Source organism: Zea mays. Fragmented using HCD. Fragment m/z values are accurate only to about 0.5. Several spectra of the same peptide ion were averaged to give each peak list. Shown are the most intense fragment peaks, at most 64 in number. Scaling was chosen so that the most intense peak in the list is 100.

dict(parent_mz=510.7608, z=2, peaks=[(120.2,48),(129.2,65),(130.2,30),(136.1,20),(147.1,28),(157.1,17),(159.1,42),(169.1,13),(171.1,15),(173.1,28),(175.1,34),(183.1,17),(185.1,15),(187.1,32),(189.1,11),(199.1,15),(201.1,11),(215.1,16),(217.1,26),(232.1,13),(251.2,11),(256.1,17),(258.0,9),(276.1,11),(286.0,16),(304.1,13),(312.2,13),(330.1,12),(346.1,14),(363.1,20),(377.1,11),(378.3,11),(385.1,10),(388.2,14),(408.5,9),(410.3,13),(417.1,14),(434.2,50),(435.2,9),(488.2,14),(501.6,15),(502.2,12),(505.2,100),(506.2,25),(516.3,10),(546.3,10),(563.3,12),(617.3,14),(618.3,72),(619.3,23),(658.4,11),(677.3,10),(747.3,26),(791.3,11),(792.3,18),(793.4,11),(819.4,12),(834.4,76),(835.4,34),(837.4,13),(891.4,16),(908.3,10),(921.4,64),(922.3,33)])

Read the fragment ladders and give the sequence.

Precursor m/z 510.7608, charge 2+, neutral mass 1019.507 Da.

Starting from water plus a proton (19.018), the y series reads from the C-terminus:
y1 175.1: +156.1 = R
y2 232.1: +57.0 = G
y3 363.1: +131.0 = M
y4 434.2: +71.1 = A
y5 505.2: +71.0 = A
y6 618.3: +113.1 = L/I
y7 747.3: +129.0 = E
y8 834.4: +87.1 = S
y9 921.4: +87.0 = S
What remains between the final y ion and the whole peptide (MH+)? 99.1 = V

The b ions, taken from the N-terminus, build up from a proton (1.007):
b ion 187.1: +186.1 = possibly W, or A + D, or E + G, or S + V (order not shown)
b ion 516.3: +329.2 = a gap (residues unknown)
b ion 658.4: +142.1 = maybe A + A
The whole peptide (MH+ - H2O) lies 344.1 above the last b ion, matching a gap (residues unknown)

Peptide: VSSELAAMGR | calculated mass: 1019.507 Da. These steps cannot tell L from I.

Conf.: 99%
Matched peaks: 157.1: y1-H2O; 159.1: a2; 169.1: b2-H2O; 175.1: y1; 187.1: b2; 215.1: y2-NH3; 232.1: y2; 256.1: b3-H2O; 346.1: y3-NH3; 363.1: y3; 385.1: b4-H2O; 417.1: y4-NH3; 434.2: y4; 435.2: y4+i; 501.6: precursor-H2O²⁺; 505.2: y5; 506.2: y5+i; 516.3: b5; 618.3: y6; 619.3: y6+i; 658.4: b7; 747.3: y7; 834.4: y8; 835.4: y8+i; 921.4: y9; 922.3: y9+i